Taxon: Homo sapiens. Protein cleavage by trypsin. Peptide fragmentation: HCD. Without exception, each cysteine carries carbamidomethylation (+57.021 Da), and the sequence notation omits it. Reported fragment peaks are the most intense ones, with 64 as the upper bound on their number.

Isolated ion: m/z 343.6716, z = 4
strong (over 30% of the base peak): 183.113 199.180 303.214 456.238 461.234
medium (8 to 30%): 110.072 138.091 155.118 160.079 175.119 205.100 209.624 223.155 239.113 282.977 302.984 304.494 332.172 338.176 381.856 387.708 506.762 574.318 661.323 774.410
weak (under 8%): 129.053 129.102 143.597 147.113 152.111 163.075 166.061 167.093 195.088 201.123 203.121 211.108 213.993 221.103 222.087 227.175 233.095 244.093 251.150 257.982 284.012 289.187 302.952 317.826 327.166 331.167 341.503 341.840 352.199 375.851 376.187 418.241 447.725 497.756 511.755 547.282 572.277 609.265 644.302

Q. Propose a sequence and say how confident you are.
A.
1) EVMTHINEDKR 0.99

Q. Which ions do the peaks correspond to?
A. 110.072 imm. H, 143.597 y2-NH3^2, 152.111 y2^2, 175.119 y1, 201.123 a2, 205.100 int(MT-CO), 209.624 y3^2, 211.108 b2-H2O, 221.103 int(TH-H2O), 223.155 int(HI-CO), 233.095 int(MT), 239.113 int(TH), 244.093 int(NE), 251.150 int(HI), 303.214 y2, 304.494 y7^3, 331.167 y5^2, 338.176 y8^3, 352.199 int(THI), 381.856 y9^3, 387.708 y6^2, 418.241 y3, 447.725 y7-NH3^2, 456.238 y7^2, 497.756 y8-H2O^2, 506.762 y8^2, 547.282 y4, 572.277 y9^2, 644.302 y5-NH3, 661.323 y5, 774.410 y6

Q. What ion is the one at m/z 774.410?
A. That peak, m/z 774.410, is y6: the last 6 residues (INEDKR), charge 1+.